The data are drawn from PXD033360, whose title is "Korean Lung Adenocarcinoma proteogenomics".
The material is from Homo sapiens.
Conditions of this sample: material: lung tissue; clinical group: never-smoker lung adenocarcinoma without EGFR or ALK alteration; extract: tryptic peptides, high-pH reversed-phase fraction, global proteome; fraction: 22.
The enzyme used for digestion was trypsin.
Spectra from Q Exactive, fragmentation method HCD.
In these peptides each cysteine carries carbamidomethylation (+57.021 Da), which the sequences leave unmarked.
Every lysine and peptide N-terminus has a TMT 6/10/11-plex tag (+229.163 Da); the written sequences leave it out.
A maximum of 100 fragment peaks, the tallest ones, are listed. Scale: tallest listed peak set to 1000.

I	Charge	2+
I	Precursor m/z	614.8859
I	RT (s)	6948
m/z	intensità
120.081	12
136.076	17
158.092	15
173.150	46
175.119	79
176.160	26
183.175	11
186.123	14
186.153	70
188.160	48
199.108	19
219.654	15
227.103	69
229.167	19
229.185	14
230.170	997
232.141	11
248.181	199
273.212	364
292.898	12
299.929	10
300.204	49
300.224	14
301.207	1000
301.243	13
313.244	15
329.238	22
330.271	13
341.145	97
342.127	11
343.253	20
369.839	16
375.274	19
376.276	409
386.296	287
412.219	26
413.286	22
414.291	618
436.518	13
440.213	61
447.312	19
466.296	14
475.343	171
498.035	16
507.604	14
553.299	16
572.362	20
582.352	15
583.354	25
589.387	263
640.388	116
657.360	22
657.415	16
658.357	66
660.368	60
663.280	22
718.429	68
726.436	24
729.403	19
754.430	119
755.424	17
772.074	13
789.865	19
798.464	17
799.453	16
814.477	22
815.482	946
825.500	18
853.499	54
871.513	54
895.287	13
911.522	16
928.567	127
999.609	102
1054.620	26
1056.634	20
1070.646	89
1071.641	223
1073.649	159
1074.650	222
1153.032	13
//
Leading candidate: ALPENVK (99%)
Modified residues: only the fixed ones; Precursor mass error: -1.6 ppm; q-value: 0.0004; Observed mass: 1227.757 Da
What each peak is: 199.108 PE-CO internal, 227.103 PE internal, 230.170 intact tag, 273.212 a1, 301.207 b1, 341.145 PEN internal, 376.276 y1, 386.296 a2, 414.291 b2, 440.213 PENV internal, 475.343 y2, 572.362 y3-NH3, 589.387 y3, 640.388 b4, 718.429 y4, 726.436 a5, 754.430 b5, 815.482 y5, 825.500 a6, 853.499 b6, 928.567 y6